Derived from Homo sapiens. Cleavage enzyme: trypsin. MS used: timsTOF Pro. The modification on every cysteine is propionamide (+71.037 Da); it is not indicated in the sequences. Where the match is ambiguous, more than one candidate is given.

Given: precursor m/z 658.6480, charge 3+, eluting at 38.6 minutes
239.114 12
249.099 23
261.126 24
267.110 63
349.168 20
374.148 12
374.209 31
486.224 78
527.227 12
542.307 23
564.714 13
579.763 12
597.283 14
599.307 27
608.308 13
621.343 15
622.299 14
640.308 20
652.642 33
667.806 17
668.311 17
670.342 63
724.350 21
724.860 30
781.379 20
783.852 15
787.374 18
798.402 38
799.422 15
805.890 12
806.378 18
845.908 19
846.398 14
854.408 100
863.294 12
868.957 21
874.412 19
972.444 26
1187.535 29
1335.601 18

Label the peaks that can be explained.
mz,ion
854.408,y13^2
486.224,y3
267.110,b2
670.342,y5
798.402,y6
652.642,precursor-H2O^3
374.209,int. PYL
1187.535,y9
599.307,y4
972.444,y7
249.099,b2-H2O
724.350,y11^2
640.308,b5
349.168,y2
781.379,y6-NH3
845.908,y13-NH3^2
874.412,b7
787.374,b6
668.311,y10^2 isotope
667.806,y10^2
622.299,b5-H2O
608.308,int. PYLFS
579.763,b9-H2O^2
239.114,a2
374.148,int. CQA
805.890,y12^2
527.227,b4

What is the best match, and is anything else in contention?
1) EHPYLFSQCQAIHCR, 99%

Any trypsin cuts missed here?
No missed cleavages.

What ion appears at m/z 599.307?
The peak at m/z 599.307 comes from y4, that is, the last 4 residues (IHCR), charge 1+.

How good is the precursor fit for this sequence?
Error in ppm: +9.4 (calculated m/z 658.6418).

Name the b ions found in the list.
b2, b4, b5, b6 and b7.